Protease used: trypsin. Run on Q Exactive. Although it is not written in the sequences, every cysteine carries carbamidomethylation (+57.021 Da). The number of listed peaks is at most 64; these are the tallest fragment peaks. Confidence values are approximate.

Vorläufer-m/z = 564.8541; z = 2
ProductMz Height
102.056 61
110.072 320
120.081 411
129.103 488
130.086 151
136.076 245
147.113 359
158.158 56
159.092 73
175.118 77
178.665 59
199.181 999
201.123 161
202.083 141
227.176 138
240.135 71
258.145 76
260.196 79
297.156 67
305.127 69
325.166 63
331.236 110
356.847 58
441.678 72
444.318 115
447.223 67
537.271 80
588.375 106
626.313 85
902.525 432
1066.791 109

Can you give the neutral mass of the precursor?
A neutral mass of 1127.694 Da follows from (m/z − 1.00728) × 2.

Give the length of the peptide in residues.
11 residues.

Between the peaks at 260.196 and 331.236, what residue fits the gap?
A residue mass of 71.037, that of alanine (A), matches the observed gap of 71.040.

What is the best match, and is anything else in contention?
IISNLGSLALK (0.99)

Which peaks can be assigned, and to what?
y1-H2O (129.103), y1-NH3 (130.086), y1 (147.113), a2 (199.181), int IS (201.123), int SN (202.083), b2 (227.176), int LGS-H2O (240.135), int LGS (258.145), y2 (260.196), y3 (331.236), y4 (444.318), y6 (588.375), y9 (902.525)

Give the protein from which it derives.
Tetratricopeptide repeat protein (FUT82_13150, A0A0B7GWN4, Treponema phagedenis), residues 334 to 344.

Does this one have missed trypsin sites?
Missed sites: 0.